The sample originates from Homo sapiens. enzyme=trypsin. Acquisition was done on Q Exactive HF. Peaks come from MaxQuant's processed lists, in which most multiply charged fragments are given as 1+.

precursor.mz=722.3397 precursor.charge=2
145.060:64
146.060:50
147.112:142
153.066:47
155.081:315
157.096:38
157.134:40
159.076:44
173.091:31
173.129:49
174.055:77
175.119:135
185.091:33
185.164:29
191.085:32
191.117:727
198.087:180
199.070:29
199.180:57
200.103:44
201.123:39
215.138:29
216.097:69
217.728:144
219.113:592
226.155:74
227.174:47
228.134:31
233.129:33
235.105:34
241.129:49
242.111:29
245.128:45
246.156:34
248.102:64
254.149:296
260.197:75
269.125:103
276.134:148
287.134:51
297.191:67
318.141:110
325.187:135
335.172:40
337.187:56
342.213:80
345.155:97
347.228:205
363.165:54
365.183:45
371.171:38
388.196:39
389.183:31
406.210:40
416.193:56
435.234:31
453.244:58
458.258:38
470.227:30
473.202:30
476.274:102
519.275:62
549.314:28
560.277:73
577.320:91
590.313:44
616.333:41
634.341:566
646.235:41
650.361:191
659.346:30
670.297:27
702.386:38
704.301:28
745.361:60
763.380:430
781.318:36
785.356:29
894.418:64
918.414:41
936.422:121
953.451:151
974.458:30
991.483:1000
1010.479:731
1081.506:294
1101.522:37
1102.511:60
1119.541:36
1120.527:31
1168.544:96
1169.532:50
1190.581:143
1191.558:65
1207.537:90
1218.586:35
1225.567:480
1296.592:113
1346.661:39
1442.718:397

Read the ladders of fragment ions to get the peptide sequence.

The precursor, m/z 722.3397 with charge state 2+, has neutral mass 1442.665 Da.

The y series is read from the C-terminus and starts from water plus a proton (19.018):
y1 147.112: +128.094 = K
y2 260.197: +113.085 = L/I
y3 347.228: +87.031 = S
y4 476.274: +129.046 = E
y5 577.320: +101.046 = T
y6 634.341: +57.021 = G
y7 763.380: +129.039 = E
y8 953.451: +190.071 = W(+3.99)
y9 1010.479: +57.028 = G
y10 1081.506: +71.027 = A
y11 1168.544: +87.038 = S
y12 1225.567: +57.023 = G
y13 1296.592: +71.025 = A
Whole peptide (MH+) minus the last y ion: 147.08 = F

Reading the b ions from the N-terminus, with a proton (1.007) as the start:
b2 219.113: +218.106 = possibly A + F (order not shown)
b3 276.134: +57.021 = G
b4 363.165: +87.031 = S

It matches FAGSAGW(kyn)EGTESLK, which is 1442.668 Da by calculation. These steps cannot tell L from I.

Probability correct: 0.90
Matched peaks:
ion	m/z
GS internal	145.060
y1	147.112
SA internal	159.076
SL-CO internal	173.129
a2	191.117
AGS-H2O internal	198.087
SL internal	201.123
AGS internal	216.097
b2	219.113
GW(kyn) internal	248.102
y2	260.197
b3	276.134
AGSA internal	287.134
a4	335.172
b4-H2O	345.155
y3	347.228
b4	363.165
b5-H2O	416.193
y4-H2O	458.258
y4	476.274
y5	577.320
y6-H2O	616.333
y6	634.341
y7	763.380
y8-NH3	936.422
y8	953.451
y9	1010.479
y10	1081.506
y11	1168.544
y12	1225.567
y13	1296.592